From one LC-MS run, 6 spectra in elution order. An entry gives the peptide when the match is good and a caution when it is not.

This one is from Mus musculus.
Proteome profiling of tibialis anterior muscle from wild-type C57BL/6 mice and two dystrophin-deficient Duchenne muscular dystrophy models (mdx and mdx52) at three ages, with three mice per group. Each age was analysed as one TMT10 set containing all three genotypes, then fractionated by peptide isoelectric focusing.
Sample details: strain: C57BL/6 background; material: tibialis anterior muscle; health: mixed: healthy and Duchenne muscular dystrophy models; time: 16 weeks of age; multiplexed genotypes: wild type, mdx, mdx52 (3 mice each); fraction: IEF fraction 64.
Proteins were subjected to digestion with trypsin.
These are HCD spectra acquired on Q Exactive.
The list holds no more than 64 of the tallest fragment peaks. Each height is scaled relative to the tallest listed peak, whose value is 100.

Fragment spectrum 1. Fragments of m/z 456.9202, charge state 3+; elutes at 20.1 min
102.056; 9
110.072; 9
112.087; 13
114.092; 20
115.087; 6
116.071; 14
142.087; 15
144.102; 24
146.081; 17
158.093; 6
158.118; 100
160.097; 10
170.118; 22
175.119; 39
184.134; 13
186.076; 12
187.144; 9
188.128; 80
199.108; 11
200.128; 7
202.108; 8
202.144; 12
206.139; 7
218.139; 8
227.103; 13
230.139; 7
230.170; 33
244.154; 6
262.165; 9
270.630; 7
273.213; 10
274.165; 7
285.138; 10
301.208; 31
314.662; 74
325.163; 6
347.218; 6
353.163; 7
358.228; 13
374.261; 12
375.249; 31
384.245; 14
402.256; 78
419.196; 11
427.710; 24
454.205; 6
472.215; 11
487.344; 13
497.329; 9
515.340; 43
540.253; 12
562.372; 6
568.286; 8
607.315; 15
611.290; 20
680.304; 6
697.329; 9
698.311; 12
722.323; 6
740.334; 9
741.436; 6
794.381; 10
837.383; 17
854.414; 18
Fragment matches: 175.119: y1 +R | 314.662: y5²⁺ | 854.414: y7 +PE | 427.710: y7²⁺ | 301.208: b1 +(tmt)-A | 402.256: b2 +T | 515.340: b3 +L | 741.436: b5 +PE | 158.093: y1-NH3 | 540.253: y4-NH3 | 270.630: y4-NH3²⁺ | 611.290: y5-NH3 | 740.334: y6-NH3 | 837.383: y7-NH3 | 419.196: y7-NH3²⁺ | 384.245: b2-H2O | 497.329: b3-H2O | 273.213: a1 | 374.261: a2 | 487.344: a3 | 199.108: internal PE-CO | 227.103: internal PE | 325.163: internal AD(-h2o)R | 454.205: internal EAD(-h2o)R | 680.304: internal PEAD(-h2o)RE | 102.056: immonium E | 112.087: immonium R-NH3 | 230.170: whole tag
Match: (tmt)-ATLPEAD(-h2o)RER
How sure: favoured
Also possible: (tmt)-ATLPEADRE(-h2o)R [outside chance]
The doubt is over which residue is modified.
From protein: Alpha-actinin-3 (Actn3, O88990)
Species: Mus musculus

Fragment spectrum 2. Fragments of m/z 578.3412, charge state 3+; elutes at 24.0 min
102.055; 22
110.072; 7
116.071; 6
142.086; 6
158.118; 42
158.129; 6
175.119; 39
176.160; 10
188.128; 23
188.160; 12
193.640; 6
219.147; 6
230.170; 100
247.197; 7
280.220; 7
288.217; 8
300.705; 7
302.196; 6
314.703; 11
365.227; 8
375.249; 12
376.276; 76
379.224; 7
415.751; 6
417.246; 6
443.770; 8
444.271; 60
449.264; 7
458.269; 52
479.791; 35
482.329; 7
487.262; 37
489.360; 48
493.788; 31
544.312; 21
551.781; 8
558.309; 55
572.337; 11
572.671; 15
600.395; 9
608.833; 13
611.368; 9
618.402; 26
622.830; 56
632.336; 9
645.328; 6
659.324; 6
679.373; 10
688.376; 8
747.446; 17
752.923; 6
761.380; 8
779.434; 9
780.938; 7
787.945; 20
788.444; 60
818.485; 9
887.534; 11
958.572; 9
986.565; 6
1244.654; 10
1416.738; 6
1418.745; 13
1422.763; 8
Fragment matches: 376.276: y1 +K(tmt) | 489.360: y2 +L | 618.402: y3 +E | 747.446: y4 +E | 818.485: y5 +A | 458.269: b5²⁺ | 986.565: b6 +A | 493.788: b6²⁺ | 558.309: b7²⁺ +E | 1244.654: b8 +E | 622.830: b8²⁺ | 679.373: b9²⁺ +L | 600.395: y3-H2O | 449.264: b5-H2O²⁺ | 958.572: a6 | 572.337: p-H2O³⁺ | 572.671: p-NH3³⁺ | 102.055: immonium E | 230.170: whole tag
Match: (tmt)-K(tmt)GD(-h2o)SSAEELK(tmt)
How sure: uncertain
Also possible: (tmt)-K(tmt)GDS(-h2o)SAEELK(tmt) [outside chance]; (tmt)-K(tmt)GDSS(-h2o)AEELK(tmt) [outside chance]
The doubt is over which residue is modified.
From protein: Large ribosomal subunit protein eL13 (Rpl13, P47963)
Species: Mus musculus

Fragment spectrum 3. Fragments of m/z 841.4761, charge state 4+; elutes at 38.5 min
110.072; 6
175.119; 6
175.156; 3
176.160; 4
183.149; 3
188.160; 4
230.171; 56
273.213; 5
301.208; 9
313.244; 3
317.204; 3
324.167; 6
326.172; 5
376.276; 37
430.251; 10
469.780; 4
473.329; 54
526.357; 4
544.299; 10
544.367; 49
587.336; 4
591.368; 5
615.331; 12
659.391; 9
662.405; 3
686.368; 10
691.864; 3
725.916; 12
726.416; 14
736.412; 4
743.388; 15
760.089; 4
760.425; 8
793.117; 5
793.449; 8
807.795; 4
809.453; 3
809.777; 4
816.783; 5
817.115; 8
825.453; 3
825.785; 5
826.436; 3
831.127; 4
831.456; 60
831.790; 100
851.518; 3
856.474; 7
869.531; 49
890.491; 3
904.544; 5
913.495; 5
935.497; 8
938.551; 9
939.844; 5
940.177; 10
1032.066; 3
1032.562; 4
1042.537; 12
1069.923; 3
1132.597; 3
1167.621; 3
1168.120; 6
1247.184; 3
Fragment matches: 376.276: y1 +K(tmt) | 473.329: y2 +P | 544.367: y3 +A | 659.391: y4 +D | 869.531: y6 +PI | 301.208: b1 +(tmt)-A | 430.251: b2 +E | 544.299: b3 +N | 615.331: b4 +A | 686.368: b5 +A | 743.388: b6 +G | 856.474: b7 +I | 913.495: b8 +G | 1042.537: b9 +E | 691.864: b12²⁺ +PSR | 826.436: b15²⁺ +ATP | 736.412: b18³⁺ +PTK(tmt) | 760.089: b19³⁺ +A | 793.117: b20³⁺ +V | 831.456: b21³⁺ +D | 939.844: b24³⁺ +PID | 526.357: y3-H2O | 851.518: y6-H2O | 273.213: a1 | 587.336: a4 | 326.172: internal DPI | 230.171: whole tag | 760.425: b19³⁺+i | 793.449: b20³⁺+i | 831.790: b21³⁺+i | 940.177: b24³⁺+i
Match: (tmt)-AENAAGIGEPSRATPPTK(tmt)AVDPIDAPK(tmt) selected as M+2
How sure: secure
From protein: Titin (Ttn, A2ASS6)
Species: Mus musculus

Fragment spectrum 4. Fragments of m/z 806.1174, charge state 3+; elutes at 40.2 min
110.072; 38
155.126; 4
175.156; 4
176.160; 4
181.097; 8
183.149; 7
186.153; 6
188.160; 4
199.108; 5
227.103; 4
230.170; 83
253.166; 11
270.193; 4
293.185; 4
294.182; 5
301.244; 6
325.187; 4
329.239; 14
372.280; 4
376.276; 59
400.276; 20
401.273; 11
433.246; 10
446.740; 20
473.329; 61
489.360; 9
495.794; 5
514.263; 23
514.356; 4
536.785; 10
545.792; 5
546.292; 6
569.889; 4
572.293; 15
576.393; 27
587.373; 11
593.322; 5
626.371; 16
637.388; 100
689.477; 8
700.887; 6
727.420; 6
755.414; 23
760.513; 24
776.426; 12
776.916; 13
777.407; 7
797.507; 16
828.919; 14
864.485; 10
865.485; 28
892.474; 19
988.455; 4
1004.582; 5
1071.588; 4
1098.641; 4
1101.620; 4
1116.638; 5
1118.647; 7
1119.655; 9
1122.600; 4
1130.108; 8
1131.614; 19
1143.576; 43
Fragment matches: 376.276: y1 +K(tmt) | 489.360: y2 +I | 576.393: y3 +S | 689.477: y4 +I | 760.513: y5 +A | 1004.582: y7 +ED | 637.388: y9²⁺ +LR | 776.426: y11²⁺ +YD | 865.485: b3 +(tmt)-M(diox)K(tmt)D | 433.246: b3²⁺ | 1143.576: b5 +YD | 572.293: b5²⁺ | 828.919: b9²⁺ | 514.263: internal DLRE | 230.170: whole tag
Match: (tmt)-M(diox)K(tmt)DYDLREDAISIK(tmt)
How sure: probable
From protein: Nebulin (Neb, A0A571BF58)
Species: Mus musculus

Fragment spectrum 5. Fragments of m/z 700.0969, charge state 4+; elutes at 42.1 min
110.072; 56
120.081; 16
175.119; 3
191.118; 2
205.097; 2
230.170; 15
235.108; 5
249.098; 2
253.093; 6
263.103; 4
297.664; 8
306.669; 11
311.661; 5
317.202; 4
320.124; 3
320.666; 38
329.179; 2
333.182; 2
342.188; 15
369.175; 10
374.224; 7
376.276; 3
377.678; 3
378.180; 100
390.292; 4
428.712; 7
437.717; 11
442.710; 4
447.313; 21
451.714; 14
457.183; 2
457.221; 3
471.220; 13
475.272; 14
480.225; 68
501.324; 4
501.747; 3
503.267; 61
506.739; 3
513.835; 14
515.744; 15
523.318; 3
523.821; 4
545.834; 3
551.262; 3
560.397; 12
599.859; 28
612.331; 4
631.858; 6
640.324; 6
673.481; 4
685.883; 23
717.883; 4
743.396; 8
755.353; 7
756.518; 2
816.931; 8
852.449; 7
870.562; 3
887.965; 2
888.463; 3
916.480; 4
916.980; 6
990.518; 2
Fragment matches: none made
Match: no confident match

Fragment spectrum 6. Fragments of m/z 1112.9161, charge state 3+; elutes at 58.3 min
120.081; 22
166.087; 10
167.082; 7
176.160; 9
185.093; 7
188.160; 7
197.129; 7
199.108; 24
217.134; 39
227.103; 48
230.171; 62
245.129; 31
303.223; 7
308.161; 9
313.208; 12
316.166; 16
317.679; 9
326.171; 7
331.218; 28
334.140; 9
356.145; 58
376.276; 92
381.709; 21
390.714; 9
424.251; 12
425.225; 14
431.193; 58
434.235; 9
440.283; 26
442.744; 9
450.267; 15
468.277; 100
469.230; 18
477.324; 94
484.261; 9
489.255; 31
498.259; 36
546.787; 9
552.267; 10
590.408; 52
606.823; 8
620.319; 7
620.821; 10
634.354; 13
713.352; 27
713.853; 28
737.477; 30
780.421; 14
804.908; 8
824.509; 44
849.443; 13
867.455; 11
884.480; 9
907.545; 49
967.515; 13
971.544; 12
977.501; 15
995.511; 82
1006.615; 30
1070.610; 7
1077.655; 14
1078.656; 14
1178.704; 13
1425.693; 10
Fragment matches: 376.276: y1 +K(tmt) | 477.324: y2 +T | 590.408: y3 +L | 737.477: y4 +F | 824.509: y5 +S | 971.544: y6 +M(ox) | 1070.610: y7 +V | 331.218: b1 +(tmt)-T | 468.277: b2 +H | 780.421: b5 +PSQ | 390.714: b5²⁺ | 867.455: b6 +S | 434.235: b6²⁺ | 995.511: b7 +Q | 498.259: b7²⁺ | 546.787: b8²⁺ +P | 620.319: b9²⁺ +F | 1425.693: b11 +AD | 713.352: b11²⁺ | 907.545: y6-CH4SO | 1006.615: y7-CH4SO | 1077.655: y8-CH4SO | 1178.704: y9-CH4SO | 450.267: b2-H2O | 634.354: b4-H2O | 317.679: b4-H2O²⁺ | 381.709: b5-H2O²⁺ | 849.443: b6-H2O | 425.225: b6-H2O²⁺ | 977.501: b7-H2O | 489.255: b7-H2O²⁺ | 303.223: a1 | 440.283: a2 | 967.515: a7 | 167.082: internal PS-H2O | 185.093: internal PS | 199.108: internal PE-CO | 217.134: internal PF-CO | 227.103: internal PE | 245.129: internal PF | 316.166: internal PFA | 334.140: internal FAD | 356.145: internal PEE | 431.193: internal PFAD | 469.230: internal PEEL | 120.081: immonium F | 230.171: whole tag | 620.821: b9²⁺+i | 713.853: b11²⁺+i | 1078.656: y8-CH4SO+i
Match: (tmt)-THPSQSQPFADLSPEELTAVM(ox)SFLTK(tmt) selected as M+1
How sure: secure
From protein: Amine oxidase [copper-containing] 3 (Aoc3, O70423)
Species: Mus musculus